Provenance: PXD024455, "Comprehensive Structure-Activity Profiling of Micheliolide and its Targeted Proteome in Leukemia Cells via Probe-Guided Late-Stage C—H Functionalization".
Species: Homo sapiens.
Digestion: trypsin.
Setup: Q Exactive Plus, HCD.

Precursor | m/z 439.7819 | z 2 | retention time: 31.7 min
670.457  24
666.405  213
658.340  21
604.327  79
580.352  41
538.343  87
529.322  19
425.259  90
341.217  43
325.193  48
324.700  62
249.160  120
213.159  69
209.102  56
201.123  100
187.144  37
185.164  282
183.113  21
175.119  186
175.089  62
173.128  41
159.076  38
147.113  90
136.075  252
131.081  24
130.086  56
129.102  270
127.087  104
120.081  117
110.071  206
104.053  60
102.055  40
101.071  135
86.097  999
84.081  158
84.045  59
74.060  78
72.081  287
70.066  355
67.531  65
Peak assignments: 72.081 -> Imm-V | 84.045 -> Imm-Q-NH3 | 86.097 -> Imm-L/I | 101.071 -> Imm-Q | 110.071 -> Imm-H | 175.119 -> y1 | 185.164 -> a2 | 213.159 -> b2 | 325.193 -> y5-NH3^2+ | 341.217 -> b3 | 425.259 -> y3 | 538.343 -> y4 | 666.405 -> y5
Match: LVQILHR, probability 90%
Mods: none | Error: -0.6 ppm | Intensity explained: 53% | Bonds covered: 4 of 6 | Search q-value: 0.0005 | Taxon: Homo sapiens | Neutral mass: 877.549 Da | Order not shown by the fragments: L1-V2, L5-H6